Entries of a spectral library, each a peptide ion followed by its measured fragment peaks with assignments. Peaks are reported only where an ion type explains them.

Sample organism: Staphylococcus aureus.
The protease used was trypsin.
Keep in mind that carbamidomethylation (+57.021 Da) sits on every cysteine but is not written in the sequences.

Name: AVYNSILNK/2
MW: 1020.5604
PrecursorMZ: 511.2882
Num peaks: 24
72.081 64 imm(V)
84.081 19 imm(K-NH3)
86.097 82 imm(L/I)
87.056 10 imm(N)
129.102 42 y1-H2O
130.087 9 y1-NH3
136.076 50 imm(Y)
143.118 100 a2
147.113 12 y1
171.113 29 b2
201.124 6 SI internal
244.129 4 y2-NH3
250.119 3 YN-CO internal
261.156 20 y2
278.114 8 YN internal
297.155 3 NSI-H2O internal
315.166 5 NSI internal
347.134 4 YNS-H2O internal
365.146 5 YNS internal
374.240 14 y3
478.234 3 YNSI internal
487.322 3 y4
688.402 15 y6
851.463 29 y7
Estimated confidence: 0.99

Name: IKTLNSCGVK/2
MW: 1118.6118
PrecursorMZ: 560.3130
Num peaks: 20
84.081 14 imm(K-NH3)
86.097 17 imm(L/I)
101.107 2 imm(K)
129.103 100 y1-H2O
130.087 3 y1-NH3
147.113 6 y1
242.187 15 b2
303.203 3 y3
343.234 2 b3
463.233 2 y4
494.767 4 y9-H2O++
495.262 3 y9-NH3++
503.772 23 y9++
550.266 3 y5
551.314 7 precursor-H2O++
551.805 4 precursor-NH3++
664.311 10 y6
777.397 12 y7
860.427 6 y8-H2O
878.440 50 y8
Estimated confidence: 0.99

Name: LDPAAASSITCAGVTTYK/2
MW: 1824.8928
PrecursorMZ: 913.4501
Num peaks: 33
129.102 8 y1-H2O
141.102 18 PA-CO internal
147.112 15 y1
169.097 57 PA internal
201.122 10 a2
229.117 10 b2
240.134 71 PAA internal
284.123 26 DPA internal
310.175 16 y2
311.172 52 PAAA internal
326.169 9 b3
355.162 20 DPAA internal
397.208 15 b4
411.222 17 y3
468.245 40 b5
512.273 40 y4
539.284 39 b6
626.316 19 b7
668.363 25 y6
713.359 13 b8
739.393 24 y7
790.893 8 y16-NH3++
799.398 47 y16++
808.407 8 b9-H2O
899.433 30 y8
1000.473 82 y9
1113.581 60 y10
1200.590 47 y11
1269.605 9 y12-H2O
1287.627 100 y12
1358.659 61 y13
1429.705 39 y14
1500.727 10 y15
Estimated confidence: 0.99

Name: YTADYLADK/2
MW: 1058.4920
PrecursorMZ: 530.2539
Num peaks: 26
84.082 2 imm(K-NH3)
86.097 78 imm(L/I)
88.040 4 imm(D)
129.103 4 y1-H2O
130.087 2 y1-NH3
136.076 100 imm(Y)
147.113 4 y1
173.093 2 TA internal
237.124 42 a2
247.108 11 b2-H2O
262.139 10 y2
265.119 13 b2
288.121 2 TAD internal
300.155 2 LAD internal
318.144 3 b3-H2O
333.177 17 y3
348.189 2 YLA internal
350.136 8 ADY internal
433.174 2 b4-H2O
446.260 7 y4
451.183 3 b4
463.221 5 ADYL internal
609.324 13 y5
724.352 10 y6
795.389 34 y7
896.436 15 y8
Estimated confidence: 0.99